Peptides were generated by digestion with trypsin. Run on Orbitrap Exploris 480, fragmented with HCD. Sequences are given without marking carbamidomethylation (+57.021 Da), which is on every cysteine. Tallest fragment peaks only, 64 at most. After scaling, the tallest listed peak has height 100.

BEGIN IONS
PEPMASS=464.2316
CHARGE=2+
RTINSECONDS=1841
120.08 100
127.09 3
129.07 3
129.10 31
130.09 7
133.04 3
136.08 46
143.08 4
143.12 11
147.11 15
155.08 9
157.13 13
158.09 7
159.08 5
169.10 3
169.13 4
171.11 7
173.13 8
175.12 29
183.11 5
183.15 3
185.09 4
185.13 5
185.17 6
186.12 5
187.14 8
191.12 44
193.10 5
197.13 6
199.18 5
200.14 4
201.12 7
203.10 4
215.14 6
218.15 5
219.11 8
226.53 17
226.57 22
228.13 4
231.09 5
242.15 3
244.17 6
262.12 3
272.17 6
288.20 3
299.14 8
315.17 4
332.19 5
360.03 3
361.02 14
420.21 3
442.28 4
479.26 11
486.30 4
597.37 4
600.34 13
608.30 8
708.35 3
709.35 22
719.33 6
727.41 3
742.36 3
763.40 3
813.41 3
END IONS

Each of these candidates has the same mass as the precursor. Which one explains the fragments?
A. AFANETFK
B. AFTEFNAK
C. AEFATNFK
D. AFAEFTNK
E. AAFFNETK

B, which is AFTEFNAK.

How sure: firm, 99%
Peak assignments:
imm F 120.08
y1-H2O 129.10
y1-NH3 130.09
y1 147.11
a2 191.12
y2-H2O 200.14
y2-NH3 201.12
y2 218.15
b2 219.11
y3-NH3 315.17
y3 332.19
y4 479.26
y5 608.30
y6 709.35